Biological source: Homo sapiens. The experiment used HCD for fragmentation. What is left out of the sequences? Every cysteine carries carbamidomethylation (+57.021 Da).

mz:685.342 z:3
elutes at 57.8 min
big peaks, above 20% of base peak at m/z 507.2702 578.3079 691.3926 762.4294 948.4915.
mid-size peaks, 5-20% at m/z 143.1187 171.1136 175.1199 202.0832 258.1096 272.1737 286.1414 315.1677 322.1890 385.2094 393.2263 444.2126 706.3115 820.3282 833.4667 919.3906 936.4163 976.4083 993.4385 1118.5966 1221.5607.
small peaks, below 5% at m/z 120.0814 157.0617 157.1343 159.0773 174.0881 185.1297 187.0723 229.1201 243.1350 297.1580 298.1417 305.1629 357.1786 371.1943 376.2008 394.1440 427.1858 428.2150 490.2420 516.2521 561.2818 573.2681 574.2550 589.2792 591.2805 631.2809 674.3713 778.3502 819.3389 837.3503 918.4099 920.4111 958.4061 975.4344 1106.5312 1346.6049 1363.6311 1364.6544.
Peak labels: 578.31 = y5 | 691.39 = y6 | 507.27 = y4 | 762.43 = y7 | 948.49 = y9 | 322.19 = y2 | 286.14 = internal-GID | 315.17 = b3 | 993.44 = b9 | 833.47 = y8 | 143.12 = internal-GI-CO | 175.12 = y1 | 444.21 = b4 | 936.42 = b8 | 1118.60 = y11 | 393.23 = y3 | 171.11 = internal-GI | 202.08 = b2 | 919.39 = b8-NH3 | 976.41 = b9-NH3 | 385.21 = internal-VGID | 706.31 = b6 | 820.33 = b7-NH3 | 1221.56 = b11 | 258.11 = internal-DAA | 837.35 = b7 | 174.09 = a2 | 490.24 = y4-NH3 | 187.07 = internal-DA | 591.28 = b5 | 819.34 = b7-H2O | 297.16 = b3-H2O | 298.14 = b3-NH3 | 157.13 = internal-AI-CO | 357.18 = internal-GIDA | 975.43 = b9-H2O | 229.12 = internal-ID | 918.41 = b8-H2O | 1106.53 = b10 | 120.08 = imm. F | 561.28 = y5-NH3 | 159.08 = internal-DA-CO | 305.16 = y2-NH3 | 185.13 = internal-AI | 1363.63 = b13 | 574.26 = b5-NH3 | 243.14 = internal-LE | 371.19 = internal-IDAA | 1346.60 = b13-NH3 | 427.19 = b4-NH3 | 573.27 = b5-H2O | 674.37 = y6-NH3 | 394.14 = internal-FDM | 376.20 = y3-NH3
Likeliest peptide: NSLEFDMVGIDAAIANAFR - 99%
Modifications: none
Molecular formula: C90H140N24O29S
Share of listed intensity explained: 95%
Organism: Homo sapiens
Precursor neutral mass: 2053.004 Da
Order taken from the database: N1-S2